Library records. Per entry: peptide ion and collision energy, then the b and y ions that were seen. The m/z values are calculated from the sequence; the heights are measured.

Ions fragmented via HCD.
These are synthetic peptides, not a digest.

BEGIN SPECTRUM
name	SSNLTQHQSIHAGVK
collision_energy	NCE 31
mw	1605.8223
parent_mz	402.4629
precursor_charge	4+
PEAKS
Mz 147.1128 Int 683 (y1)
Mz 175.0713 Int 555 (b2)
Mz 246.1812 Int 109 (y2)
Mz 256.1530 Int 264 (y5(2+))
Mz 289.1143 Int 68 (b3)
Mz 303.2027 Int 389 (y3)
Mz 326.1823 Int 40 (y9(3+))
Mz 356.2110 Int 31 (y7(2+))
Mz 374.2398 Int 695 (y4)
Mz 402.5510 Int 160 (y11(3+))
Mz 420.2403 Int 35 (y8(2+))
Mz 440.2457 Int 183 (y12(3+))
Mz 488.7698 Int 999 (y9(2+))
Mz 511.2987 Int 670 (y5)
Mz 552.7991 Int 107 (y10(2+))
Mz 603.3229 Int 768 (y11(2+))
Mz 624.3828 Int 156 (y6)
Mz 659.8649 Int 285 (y12(2+))
Mz 711.4148 Int 585 (y7)
Mz 716.8864 Int 33 (y13(2+))
Mz 839.4734 Int 416 (y8)
Mz 976.5323 Int 281 (y9)
END SPECTRUM

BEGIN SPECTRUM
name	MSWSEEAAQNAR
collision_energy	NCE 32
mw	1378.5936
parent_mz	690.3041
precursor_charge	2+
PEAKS
Mz 175.1190 Int 189 (y1)
Mz 219.0798 Int 113 (b2)
Mz 246.1561 Int 39 (y2)
Mz 360.1990 Int 114 (y3)
Mz 380.1908 Int 13 (y7(2+))
Mz 405.1591 Int 50 (b3)
Mz 488.2576 Int 170 (y4)
Mz 492.1911 Int 46 (b4)
Mz 559.2947 Int 390 (y5)
Mz 581.2678 Int 74 (y10(2+))
Mz 621.2337 Int 13 (b5)
Mz 630.3318 Int 595 (y6)
Mz 759.3744 Int 706 (y7)
Mz 888.4170 Int 653 (y8)
Mz 975.4490 Int 999 (y9)
Mz 1161.5283 Int 181 (y10)
Mz 1248.5603 Int 98 (y11)
END SPECTRUM

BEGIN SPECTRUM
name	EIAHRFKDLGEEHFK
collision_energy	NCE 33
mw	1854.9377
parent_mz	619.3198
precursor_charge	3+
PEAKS
Mz 147.1128 Int 370 (y1)
Mz 243.1339 Int 239 (b2)
Mz 294.1812 Int 421 (y2)
Mz 430.2191 Int 40 (y7(2+))
Mz 431.2401 Int 182 (y3)
Mz 441.7509 Int 72 (b7(2+))
Mz 499.2643 Int 127 (b8(2+))
Mz 560.2827 Int 140 (y4)
Mz 607.3311 Int 112 (b5)
Mz 625.3142 Int 104 (y10(2+))
Mz 648.8384 Int 68 (b11(2+))
Mz 703.3647 Int 240 (y11(2+))
Mz 713.3597 Int 127 (b12(2+))
Mz 746.3468 Int 340 (y6)
Mz 771.8942 Int 366 (y12(2+))
Mz 781.8892 Int 222 (b13(2+))
Mz 807.4128 Int 999 (y13(2+))
Mz 855.4233 Int 168 (b14(2+))
Mz 859.4308 Int 250 (y7)
Mz 974.4578 Int 254 (y8)
Mz 997.5214 Int 71 (b8)
END SPECTRUM